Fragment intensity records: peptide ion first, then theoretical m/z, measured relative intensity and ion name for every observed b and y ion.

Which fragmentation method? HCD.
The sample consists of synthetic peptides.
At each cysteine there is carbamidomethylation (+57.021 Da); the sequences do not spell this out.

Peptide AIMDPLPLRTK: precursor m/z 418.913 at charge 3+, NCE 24
147.113, 1 (y1) | 185.128, 22 (b2) | 307.703, 13 (y5++) | 316.169, 1 (b3) | 364.245, 2 (y6++) |
404.262, 2 (y3) | 412.771, 100 (y7++) | 431.196, 4 (b4) | 470.285, 20 (y8++) | 517.346, 2 (y4) |
528.249, 7 (b5) | 535.805, 97 (y9++) | 592.347, 8 (y10++) | 614.398, 71 (y5) | 727.482, 3 (y6) |
824.535, 14 (y7) | 939.562, 2 (y8)

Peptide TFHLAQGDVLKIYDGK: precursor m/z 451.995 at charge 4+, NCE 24
147.113, 4 (y1) | 204.134, 48 (y2) | 249.123, 2 (b2) | 250.137, 2 (b4++) | 285.655, 12 (b5++) |
298.158, 3 (y5++) | 319.161, 5 (y3) | 349.685, 9 (b6++) | 362.205, 7 (y6++) | 378.195, 2 (b7++) |
386.182, 14 (b3) | 412.559, 3 (y11+++) | 418.747, 14 (y7++) | 435.709, 11 (b8++) | 468.282, 24 (y8++) |
473.933, 1 (y13+++) | 482.225, 13 (y4) | 485.243, 3 (b9++) | 499.266, 11 (b4) | 519.619, 19 (y14+++) |
525.795, 15 (y9++) | 534.616, 4 (b14+++) | 554.306, 100 (y10++) | 568.642, 67 (y15+++) | 570.303, 20 (b5) |
595.309, 18 (y5) | 605.833, 1 (b11++) | 618.335, 27 (y11++) | 653.854, 11 (y12++) | 662.375, 3 (b12++) |
698.362, 4 (b6) | 710.396, 9 (y13++) | 723.404, 11 (y6) | 755.383, 2 (b7) | 836.488, 4 (y7) |
870.410, 6 (b8) | 969.479, 4 (b9) | 1082.563, 2 (b10)

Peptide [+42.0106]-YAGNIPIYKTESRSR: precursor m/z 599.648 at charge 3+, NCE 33
175.119, 4 (y1) | 262.151, 2 (y2) | 277.118, 15 (b2) | 334.140, 5 (b3) | 432.238, 2 (y7++) |
448.183, 3 (b4) | 505.284, 4 (y4) | 513.770, 7 (y8++) | 561.267, 2 (b5) | 570.312, 2 (y9++) |
618.838, 100 (y10++) | 675.380, 12 (y11++) | 732.402, 12 (y12++) | 735.374, 3 (y6) | 760.913, 47 (y13++) |
796.431, 50 (y14++) | 863.469, 2 (y7) | 1026.533, 2 (y8) | 1236.670, 3 (y10)

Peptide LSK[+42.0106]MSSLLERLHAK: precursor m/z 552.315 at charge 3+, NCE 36
147.113, 23 (y1) | 201.123, 20 (b2) | 218.150, 42 (y2) | 355.209, 17 (y3) | 371.229, 9 (b3) |
433.764, 8 (y7++) | 468.293, 4 (y4) | 490.306, 3 (y8++) | 533.822, 10 (y9++) | 577.338, 63 (y10++) |
594.326, 3 (b10++) | 624.394, 13 (y5) | 642.858, 95 (y11++) | 719.398, 2 (b12++) | 727.911, 48 (y12++) |
753.437, 28 (y6) | 771.427, 100 (y13++) | 866.521, 39 (y7) | 979.605, 16 (y8) | 1066.637, 28 (y9) |
1153.669, 55 (y10) | 1187.645, 12 (b10) | 1284.709, 36 (y11)

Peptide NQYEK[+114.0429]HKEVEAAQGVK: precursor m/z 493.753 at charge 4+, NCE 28
147.113, 21 (y1) | 216.134, 8 (y4++) | 243.109, 17 (b2) | 251.653, 5 (y5++) | 287.171, 6 (y6++) |
303.203, 42 (y3) | 431.261, 37 (y4) | 467.225, 4 (b10+++) | 490.904, 8 (b11+++) | 502.298, 34 (y5) |
514.583, 4 (b12+++) | 522.946, 3 (y13+++) | 529.796, 5 (y10++) | 573.336, 42 (y6) | 577.300, 100 (y14+++) |
619.987, 20 (y15+++) | 635.812, 5 (b9++) | 700.334, 12 (b10++) | 702.378, 13 (y7) | 735.852, 16 (b11++) |
771.371, 16 (b12++) | 801.446, 4 (y8) | 863.911, 3 (b14++) | 865.447, 4 (y14++)

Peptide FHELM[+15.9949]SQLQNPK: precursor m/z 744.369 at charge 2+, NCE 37
147.113, 11 (y1) | 244.166, 43 (y2) | 285.135, 100 (b2) | 358.208, 17 (y3) | 414.177, 50 (b3) |
486.267, 9 (y4) | 527.261, 8 (b4) | 599.351, 7 (y5) | 670.835, 4 (y11++) | 674.297, 5 (b5) |
727.410, 4 (y6) | 761.329, 2 (b6) | 814.442, 8 (y7) | 889.387, 5 (b7) | 961.477, 3 (y8) |
1002.471, 3 (b8) | 1074.561, 4 (y9) | 1130.530, 2 (b9) | 1203.604, 5 (y10)

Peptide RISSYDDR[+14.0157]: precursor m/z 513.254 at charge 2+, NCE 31
189.135, 40 (y1) | 270.192, 1 (b2) | 304.162, 100 (y2) | 357.224, 1 (b3) | 444.257, 2 (b4) |
607.320, 3 (b5) | 669.284, 2 (y5) | 722.347, 89 (b6) | 756.316, 10 (y6) | 837.374, 29 (b7) |
869.400, 8 (y7)

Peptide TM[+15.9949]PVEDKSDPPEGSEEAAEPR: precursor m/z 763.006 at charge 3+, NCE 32
175.119, 5 (y1) | 249.090, 63 (b2) | 272.172, 53 (y2) | 401.214, 4 (y3) | 445.212, 3 (b4) |
472.251, 9 (y4) | 543.289, 14 (y5) | 574.254, 3 (b5) | 586.265, 12 (y11++) | 634.791, 65 (y12++) |
672.331, 13 (y6) | 799.868, 7 (y15++) | 801.374, 7 (y7) | 857.382, 5 (y16++) | 888.406, 6 (y8) |
921.903, 8 (y17++) | 945.427, 28 (y9) | 971.437, 4 (y18++) | 1019.435, 7 (b9) | 1019.964, 54 (y19++) |
1074.470, 11 (y10) | 1171.523, 24 (y11) | 1268.575, 100 (y12) | 1383.602, 7 (y13) | 1470.634, 8 (y14)

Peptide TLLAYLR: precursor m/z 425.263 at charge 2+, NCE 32
175.119, 13 (y1) | 215.139, 28 (b2) | 288.203, 3 (y2) | 328.223, 2 (b3) | 451.266, 13 (y3) |
522.303, 43 (y4) | 635.388, 100 (y5) | 748.472, 3 (y6)

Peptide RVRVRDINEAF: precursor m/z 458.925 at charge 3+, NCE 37
166.086, 100 (y1) | 237.123, 9 (y2) | 334.227, 11 (b5++) | 391.741, 12 (b6++) | 448.283, 8 (b7++) |
505.304, 36 (b8++) | 569.826, 32 (b9++) | 605.344, 7 (b10++)